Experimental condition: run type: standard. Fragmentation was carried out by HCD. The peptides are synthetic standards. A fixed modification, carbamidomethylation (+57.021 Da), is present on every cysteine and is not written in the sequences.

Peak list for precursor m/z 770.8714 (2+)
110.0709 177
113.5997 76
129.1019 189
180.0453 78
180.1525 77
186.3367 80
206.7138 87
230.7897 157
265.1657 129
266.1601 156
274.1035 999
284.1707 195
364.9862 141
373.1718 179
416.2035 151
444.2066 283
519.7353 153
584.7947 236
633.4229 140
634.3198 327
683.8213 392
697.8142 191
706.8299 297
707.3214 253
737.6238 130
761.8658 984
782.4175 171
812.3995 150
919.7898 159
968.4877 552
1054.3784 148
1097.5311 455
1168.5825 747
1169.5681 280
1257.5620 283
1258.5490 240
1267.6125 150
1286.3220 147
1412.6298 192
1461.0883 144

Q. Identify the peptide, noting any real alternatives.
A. SGEVAEGEARSPSHK
How sure: secure, 99%

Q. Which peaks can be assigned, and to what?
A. 284.1707 is y2 | 782.4175 is y7 | 968.4877 is y9 | 1097.5311 is y10 | 1168.5825 is y11 | 584.7947 is y11^2 | 634.3198 is y12^2 | 274.1035 is b3 | 373.1718 is b4 | 444.2066 is b5 | 1257.5620 is b13 | 697.8142 is b14^2 | 129.1019 is y1-H2O | 266.1601 is y2-H2O | 761.8658 is precursor-H2O^2 | 110.0709 is imm. H